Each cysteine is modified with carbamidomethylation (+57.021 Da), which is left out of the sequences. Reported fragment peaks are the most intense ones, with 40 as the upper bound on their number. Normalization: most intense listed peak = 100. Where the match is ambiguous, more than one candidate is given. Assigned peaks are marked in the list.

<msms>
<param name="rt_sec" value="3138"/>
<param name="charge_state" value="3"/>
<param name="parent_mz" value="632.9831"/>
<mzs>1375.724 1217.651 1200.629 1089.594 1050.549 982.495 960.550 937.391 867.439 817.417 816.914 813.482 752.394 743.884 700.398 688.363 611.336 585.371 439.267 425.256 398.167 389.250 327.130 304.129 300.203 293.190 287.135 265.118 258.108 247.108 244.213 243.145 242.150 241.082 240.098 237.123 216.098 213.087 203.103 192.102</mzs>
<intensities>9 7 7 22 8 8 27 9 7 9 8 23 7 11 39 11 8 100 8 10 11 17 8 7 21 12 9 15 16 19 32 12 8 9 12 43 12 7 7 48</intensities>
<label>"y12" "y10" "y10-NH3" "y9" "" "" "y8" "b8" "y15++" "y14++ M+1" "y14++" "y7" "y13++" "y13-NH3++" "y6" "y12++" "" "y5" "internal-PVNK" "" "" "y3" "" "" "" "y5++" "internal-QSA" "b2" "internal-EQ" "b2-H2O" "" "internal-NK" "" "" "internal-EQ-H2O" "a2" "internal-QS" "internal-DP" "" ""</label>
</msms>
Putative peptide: YTEQSAQEFIDPVNKK
Posterior probability: 99%
Alternatives: none
Mods: none
Elemental formula: C84H129N21O29
Theoretical neutral mass: 1895.9265 Da
Precursor error: +0.5 ppm
Matched intensity: 72%
Source protein: F-actin-capping protein subunit alpha (EHI_033740, C4M3N6)
Organism: Entamoeba histolytica

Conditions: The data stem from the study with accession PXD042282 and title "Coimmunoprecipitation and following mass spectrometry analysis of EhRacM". Taxon: Entamoeba histolytica HM-1:IMSS. Experimental condition: strain: HM-1:IMSS; material: trophozoites; genotype: HA-EhRacM overexpression; treatment: DSP crosslinking; medium: BIS medium; extract: anti-HA co-immunoprecipitation eluate. Proteolysis: trypsin. These spectra were measured on Orbitrap Fusion Lumos.